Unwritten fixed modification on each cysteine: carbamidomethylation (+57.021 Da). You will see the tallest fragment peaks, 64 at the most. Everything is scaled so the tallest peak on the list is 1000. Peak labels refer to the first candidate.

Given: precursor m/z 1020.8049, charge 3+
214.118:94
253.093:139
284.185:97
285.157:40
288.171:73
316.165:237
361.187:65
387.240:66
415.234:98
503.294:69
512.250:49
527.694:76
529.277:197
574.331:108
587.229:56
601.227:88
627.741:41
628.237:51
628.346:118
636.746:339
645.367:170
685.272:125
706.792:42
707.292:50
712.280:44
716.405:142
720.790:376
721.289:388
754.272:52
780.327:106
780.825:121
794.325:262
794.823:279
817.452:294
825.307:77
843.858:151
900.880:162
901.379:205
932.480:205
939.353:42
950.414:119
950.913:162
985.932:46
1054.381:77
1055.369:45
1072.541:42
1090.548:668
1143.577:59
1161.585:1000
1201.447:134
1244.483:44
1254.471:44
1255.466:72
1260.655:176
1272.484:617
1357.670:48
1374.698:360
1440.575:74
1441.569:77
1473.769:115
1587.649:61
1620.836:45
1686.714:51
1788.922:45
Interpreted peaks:
214.118  VN internal
253.093  b2
285.157  NVA internal
316.165  FAP internal
361.187  FVN internal
415.234  PAFV internal
503.294  y4
527.694  b9(2+)
529.277  PAFVN internal
574.331  y5
601.227  b10(2+)
627.741  b11-H2O(2+)
628.237  b11-NH3(2+)
628.346  y6-NH3
636.746  b11(2+)
645.367  y6
685.272  b12(2+)
712.280  b13-NH3(2+)
716.405  y7
720.790  b13(2+)
721.289  b13(2+)+i
754.272  b6
794.325  b14(2+)
794.823  b14(2+)+i
817.452  y8
825.307  b7
843.858  b15(2+)
900.880  b16(2+)
901.379  b16(2+)+i
932.480  y9
939.353  b8
950.414  b17(2+)
950.913  b17(2+)+i
985.932  b18(2+)
1054.381  b9
1072.541  y11-H2O
1090.548  y11
1143.577  y12-H2O
1161.585  y12
1201.447  b10
1244.483  a11
1254.471  b11-H2O
1255.466  b11-NH3
1260.655  y13
1272.484  b11
1357.670  y14-NH3
1374.698  y14
1440.575  b13
1441.569  b13+i
1473.769  y15
1587.649  b14
1620.836  y16
1686.714  b15
1788.922  y18
Assignment: DHGFCHANDFAPAFVNVAASDTAAANTIR
Reliability: 0.98
Modified residues: only the fixed ones; Formula: C132H194N40O43S; Error: -0.5 ppm; Share of listed intensity explained: 93%; Bond coverage: 20 of 28; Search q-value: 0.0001

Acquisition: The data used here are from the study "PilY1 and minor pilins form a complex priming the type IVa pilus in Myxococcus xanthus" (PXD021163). The sample was sourced from Myxococcus xanthus DK 1622. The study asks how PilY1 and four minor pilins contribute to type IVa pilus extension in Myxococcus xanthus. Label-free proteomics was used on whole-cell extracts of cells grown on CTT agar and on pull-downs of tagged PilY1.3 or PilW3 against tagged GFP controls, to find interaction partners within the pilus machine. Recorded for this sample: strain: DK1622 derivative. The digest was prepared with trypsin. The measurements were made on Q Exactive.